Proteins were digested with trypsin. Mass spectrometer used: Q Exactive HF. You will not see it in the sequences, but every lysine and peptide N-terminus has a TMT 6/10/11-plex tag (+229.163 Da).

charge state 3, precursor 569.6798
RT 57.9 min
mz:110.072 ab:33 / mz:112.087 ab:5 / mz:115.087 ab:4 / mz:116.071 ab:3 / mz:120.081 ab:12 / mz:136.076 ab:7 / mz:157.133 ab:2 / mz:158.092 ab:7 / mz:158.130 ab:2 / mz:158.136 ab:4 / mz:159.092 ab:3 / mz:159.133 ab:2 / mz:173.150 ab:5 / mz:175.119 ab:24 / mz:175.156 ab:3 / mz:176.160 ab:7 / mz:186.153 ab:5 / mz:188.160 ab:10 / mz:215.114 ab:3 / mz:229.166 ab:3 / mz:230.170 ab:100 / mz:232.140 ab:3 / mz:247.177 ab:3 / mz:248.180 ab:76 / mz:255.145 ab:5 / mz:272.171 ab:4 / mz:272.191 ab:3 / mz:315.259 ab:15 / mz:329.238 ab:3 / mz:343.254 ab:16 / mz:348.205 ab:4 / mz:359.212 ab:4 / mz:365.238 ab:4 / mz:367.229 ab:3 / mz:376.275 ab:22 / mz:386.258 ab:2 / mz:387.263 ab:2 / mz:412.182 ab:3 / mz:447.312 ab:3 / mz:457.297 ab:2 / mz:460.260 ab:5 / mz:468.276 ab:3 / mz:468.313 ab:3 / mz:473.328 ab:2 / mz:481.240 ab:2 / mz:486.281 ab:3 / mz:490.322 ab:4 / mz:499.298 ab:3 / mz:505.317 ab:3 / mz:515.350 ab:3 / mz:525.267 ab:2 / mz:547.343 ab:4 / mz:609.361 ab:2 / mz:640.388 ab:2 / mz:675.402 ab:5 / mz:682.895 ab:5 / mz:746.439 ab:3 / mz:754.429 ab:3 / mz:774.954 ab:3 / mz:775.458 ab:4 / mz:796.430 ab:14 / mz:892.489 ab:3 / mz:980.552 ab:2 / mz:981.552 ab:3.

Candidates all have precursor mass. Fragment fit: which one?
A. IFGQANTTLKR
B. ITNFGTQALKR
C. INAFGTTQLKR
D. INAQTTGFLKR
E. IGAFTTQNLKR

A, peptide IFGQANTTLKR. Matches among the b and y ions: 8 for A, 3 for B, 6 for C, 4 for D and 3 for E.

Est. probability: 99%
Peak assignments:
* 230.17 = tag ion
* 175.12 = y1+
* 343.25 = b1+
* 315.26 = a1+
* 120.08 = imm. F
* 158.09 = y1-NH3+
* 682.90 = y10++
* 675.40 = b4+
* 112.09 = imm. R-NH3
* 547.34 = b3+
* 490.32 = b2+
* 515.35 = y2-NH3+
* 746.44 = b5+
* 609.36 = y9++
Probably co-isolated: IPAENLPR, charge 2, m/z 569.84; its peaks: y2+ 272.17, y4+ 499.30, b4+ 640.39, b5+ 754.43, y7+ 796.43